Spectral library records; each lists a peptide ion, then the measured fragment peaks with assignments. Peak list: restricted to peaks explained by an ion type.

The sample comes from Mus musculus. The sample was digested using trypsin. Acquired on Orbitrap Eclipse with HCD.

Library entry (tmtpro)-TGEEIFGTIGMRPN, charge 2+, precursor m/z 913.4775
230.114(25)[y2] 305.215(11)[intact tag]
369.189(7)[y3-NH3] 406.263(18)[b1]
564.332(7)[a3] 574.278(10)[y5]
592.327(15)[b3] 687.362(6)[y6]
693.375(8)[a4] 721.370(38)[b4]
798.924(23)[b12 2+] 806.460(7)[a5]
828.405(6)[y8-NH3] 834.454(37)[b5]
845.431(18)[y8] 904.472(11)[precursor-H2O 2+]
904.964(100)[precursor-NH3 2+] 975.474(11)[y9-NH3]
981.523(16)[b6] 992.500(24)[y9]
1038.543(11)[b7] 1088.557(9)[y10-NH3]
1105.584(25)[y10] 1121.581(11)[b8-H2O]
1139.592(15)[b8] 1217.600(9)[y11-NH3]
1234.629(23)[y11] 1309.699(7)[b10]
1363.670(6)[y12] 1403.665(13)[y13-NH3]
1420.692(31)[y13]
Conf.: 99%